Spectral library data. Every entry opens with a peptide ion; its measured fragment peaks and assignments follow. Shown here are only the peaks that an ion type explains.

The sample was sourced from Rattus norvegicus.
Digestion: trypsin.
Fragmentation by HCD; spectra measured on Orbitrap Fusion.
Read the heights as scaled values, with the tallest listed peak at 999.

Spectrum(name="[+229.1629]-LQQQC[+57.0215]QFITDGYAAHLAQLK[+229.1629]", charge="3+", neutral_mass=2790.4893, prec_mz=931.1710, peakList=[(120.0806,226,"immonium F"),(136.0755,161,"immonium Y"),(209.1032,128,"int(AH)"),(223.1550,84,"int(HL-CO)"),(230.1702,999,"intact tag"),(251.1500,102,"int(HL)"),(274.1034,59,"int(TDG)"),(280.1411,92,"int(AAH)"),(289.0964,142,"int(QC[+57.0215])"),(315.2590,123,"a1"),(322.1871,75,"int(AHL)"),(343.2548,267,"b1"),(376.2768,404,"y1"),(471.3134,295,"b2"),(489.3609,342,"y2"),(599.3714,257,"b3"),(600.3944,76,"y3-NH3"),(617.4186,185,"y3"),(688.4567,402,"y4"),(699.4351,66,"a4"),(727.4305,201,"b4"),(801.5411,293,"y5"),(859.4694,81,"a5"),(887.4620,196,"b5"),(938.6011,143,"y6"),(987.5249,88,"a6"),(1009.6401,83,"y7"),(1015.5209,363,"b6"),(1162.5880,259,"b7"),(1275.6763,87,"b8")])
Assignment confidence: almost certain, 99%